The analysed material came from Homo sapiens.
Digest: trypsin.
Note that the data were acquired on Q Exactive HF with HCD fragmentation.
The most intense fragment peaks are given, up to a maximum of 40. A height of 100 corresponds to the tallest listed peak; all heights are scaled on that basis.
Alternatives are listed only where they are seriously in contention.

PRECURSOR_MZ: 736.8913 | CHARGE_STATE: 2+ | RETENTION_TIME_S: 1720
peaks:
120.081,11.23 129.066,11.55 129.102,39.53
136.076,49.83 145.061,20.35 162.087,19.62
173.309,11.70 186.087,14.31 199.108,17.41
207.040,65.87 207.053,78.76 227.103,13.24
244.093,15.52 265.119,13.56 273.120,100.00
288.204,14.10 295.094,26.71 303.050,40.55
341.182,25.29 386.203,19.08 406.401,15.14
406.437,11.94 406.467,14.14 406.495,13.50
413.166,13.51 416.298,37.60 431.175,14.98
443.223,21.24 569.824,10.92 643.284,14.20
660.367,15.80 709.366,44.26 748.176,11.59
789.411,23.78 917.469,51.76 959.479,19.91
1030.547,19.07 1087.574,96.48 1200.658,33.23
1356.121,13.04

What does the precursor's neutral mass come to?
With 1.00728 as the proton mass, (m/z − 1.00728) × 2 = 1471.768 Da.

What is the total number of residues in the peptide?
Length: 13 residues.

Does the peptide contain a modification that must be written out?
No.

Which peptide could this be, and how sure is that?
SGQLGIQEEDLRK (0.99)

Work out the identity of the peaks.
273.120 = b3 | 1087.574 = y9 | 917.469 = y7 | 129.102 = y1-H2O | 416.298 = y3 | 1200.658 = y10 | 789.411 = y6 | 443.223 = b5 | 145.061 = b2 | 386.203 = b4 | 1030.547 = y8 | 660.367 = y5

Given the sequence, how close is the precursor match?
Referenced to the computed m/z of 736.8888, the error is +3.4 ppm.

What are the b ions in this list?
b2, b3, b4 and b5.

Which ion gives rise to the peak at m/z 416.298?
At m/z 416.298 the ion is y3, which denotes the last 3 residues (LRK), charge 1+.

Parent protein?
Secretogranin-2 (SCG2, P13521), residues 285 to 297.